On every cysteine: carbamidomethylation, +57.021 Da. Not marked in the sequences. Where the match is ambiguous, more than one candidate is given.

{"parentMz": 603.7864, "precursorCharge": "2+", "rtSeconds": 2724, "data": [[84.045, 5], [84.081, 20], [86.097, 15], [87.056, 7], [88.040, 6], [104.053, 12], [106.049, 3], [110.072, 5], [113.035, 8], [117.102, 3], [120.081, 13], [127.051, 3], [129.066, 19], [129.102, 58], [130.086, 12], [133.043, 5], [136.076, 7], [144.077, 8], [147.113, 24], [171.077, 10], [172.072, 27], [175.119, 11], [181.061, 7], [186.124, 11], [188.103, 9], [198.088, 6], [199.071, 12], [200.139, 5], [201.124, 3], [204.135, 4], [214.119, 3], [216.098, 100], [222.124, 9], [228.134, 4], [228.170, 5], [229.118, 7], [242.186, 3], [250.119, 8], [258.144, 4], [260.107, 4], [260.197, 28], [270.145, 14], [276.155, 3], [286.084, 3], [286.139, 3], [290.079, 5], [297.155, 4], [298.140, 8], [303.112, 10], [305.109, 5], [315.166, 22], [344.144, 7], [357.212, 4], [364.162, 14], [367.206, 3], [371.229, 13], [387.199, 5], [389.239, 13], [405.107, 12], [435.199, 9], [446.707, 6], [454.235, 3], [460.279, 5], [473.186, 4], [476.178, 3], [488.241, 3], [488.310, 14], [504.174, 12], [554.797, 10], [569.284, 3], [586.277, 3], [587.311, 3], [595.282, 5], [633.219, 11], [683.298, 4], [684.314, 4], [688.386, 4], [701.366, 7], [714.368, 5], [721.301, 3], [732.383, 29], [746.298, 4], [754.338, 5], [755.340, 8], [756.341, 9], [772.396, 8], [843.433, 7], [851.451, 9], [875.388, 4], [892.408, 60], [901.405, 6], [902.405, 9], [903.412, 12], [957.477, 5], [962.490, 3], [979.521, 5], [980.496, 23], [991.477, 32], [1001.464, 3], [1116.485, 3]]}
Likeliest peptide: TNVCEDVELK
Confidence: secure, 99%
Runners-up: none
Precursor mass error: -1.3 ppm | Cleavages seen: 7 of 9 | From protein: Aspartyl protease (PBR_1656, D8DVP8) | Residues: 229-238 | Species: Segatella baroniae | Precursor neutral mass: 1205.558 Da
Fragment ions:
| m/z | ion |
|---|---|
| 147.113 | y1 +K |
| 260.197 | y2 +L |
| 389.239 | y3 +E |
| 488.310 | y4 +V |
| 732.383 | y6 +ED |
| 892.408 | y7 +C |
| 446.707 | y7 2+ |
| 991.477 | y8 +V |
| 216.098 | b2 +TN |
| 315.166 | b3 +V |
| 129.102 | y1-H2O |
| 130.086 | y1-NH3 |
| 242.186 | y2-H2O |
| 371.229 | y3-H2O |
| 714.368 | y6-H2O |
| 875.388 | y7-NH3 |
| 198.088 | b2-H2O |
| 199.071 | b2-NH3 |
| 297.155 | b3-H2O |
| 298.140 | b3-NH3 |
| 188.103 | a2 |
| 186.124 | internal NV-CO |
| 201.124 | internal VE-CO |
| 214.119 | internal NV |
| 229.118 | internal VE |
| 260.107 | internal VC |
| 290.079 | internal CE |
| 344.144 | internal EDV |
| 405.107 | internal CED |
| 473.186 | internal EDVE |
| 504.174 | internal VCED |
| 84.045 | immonium E-H2O |
| 84.081 | immonium K-NH3 |
| 86.097 | immonium L/I |
| 87.056 | immonium N |
| 88.040 | immonium D |
| 133.043 | immonium C(cam) |
Apparently also in the isolation window: NGMFADNSYGK (2+), giving b2 172.072, y2 204.135, b3 303.112, y6 683.298, y7 754.338, y8 901.405

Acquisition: Sample origin: Segatella baroniae B14. Prevotella bryantii B14 was grown anaerobically with or without monensin (ethanol vehicle control) and sampled over 72 h for label-free proteomics. The design compares monensin-treated and control cultures across time points, with triplicate cultures. The sample: strain: B14; material: cells; medium: M2-B. Protease used: trypsin. The instrument was Q Exactive HF, and the fragmentation method was HCD.